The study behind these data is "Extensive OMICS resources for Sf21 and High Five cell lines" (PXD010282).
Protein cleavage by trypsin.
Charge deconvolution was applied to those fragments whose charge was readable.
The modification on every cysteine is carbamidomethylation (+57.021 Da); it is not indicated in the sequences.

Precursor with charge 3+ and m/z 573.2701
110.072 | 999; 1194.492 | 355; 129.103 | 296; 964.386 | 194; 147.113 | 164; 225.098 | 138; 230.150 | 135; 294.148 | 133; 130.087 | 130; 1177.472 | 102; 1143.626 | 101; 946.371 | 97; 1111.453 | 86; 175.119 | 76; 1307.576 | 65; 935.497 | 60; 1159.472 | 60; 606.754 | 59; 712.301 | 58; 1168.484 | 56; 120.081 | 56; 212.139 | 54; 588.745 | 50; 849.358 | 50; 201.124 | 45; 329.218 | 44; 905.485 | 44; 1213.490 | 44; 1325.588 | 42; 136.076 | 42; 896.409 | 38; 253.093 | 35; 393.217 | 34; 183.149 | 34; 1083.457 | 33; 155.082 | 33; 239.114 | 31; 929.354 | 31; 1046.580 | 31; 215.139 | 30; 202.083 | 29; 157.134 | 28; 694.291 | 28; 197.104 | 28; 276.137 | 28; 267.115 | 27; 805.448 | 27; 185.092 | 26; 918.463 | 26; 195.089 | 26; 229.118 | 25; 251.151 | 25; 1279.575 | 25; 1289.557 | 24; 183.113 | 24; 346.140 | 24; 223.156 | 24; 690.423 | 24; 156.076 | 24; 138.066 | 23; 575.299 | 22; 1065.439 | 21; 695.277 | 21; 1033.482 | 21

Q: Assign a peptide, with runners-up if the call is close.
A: HSNSTANHDFTLVM(+15.99)K, almost certain, 99%

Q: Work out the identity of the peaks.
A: 110.072: H immonium | 120.081: F immonium | 129.103: y1-H2O | 130.087: y1-NH3 | 147.113: y1 | 197.104: a2 | 202.083: internal SN | 215.139: internal TL | 225.098: b2 | 230.150: y2-CH4SO | 253.093: internal HD | 276.137: y2-H2O | 294.148: y2 | 329.218: y3-CH4SO | 393.217: y3 | 606.754: b11++ | 690.423: y6-CH4SO | 694.291: b7-H2O | 695.277: b7-NH3 | 712.301: b7 | 805.448: y7-CH4SO | 849.358: b8 | 946.371: b9-H2O | 964.386: b9 | 1083.457: a10 | 1111.453: b10 | 1194.492: b11-H2O | 1307.576: b12-H2O | 1325.588: b12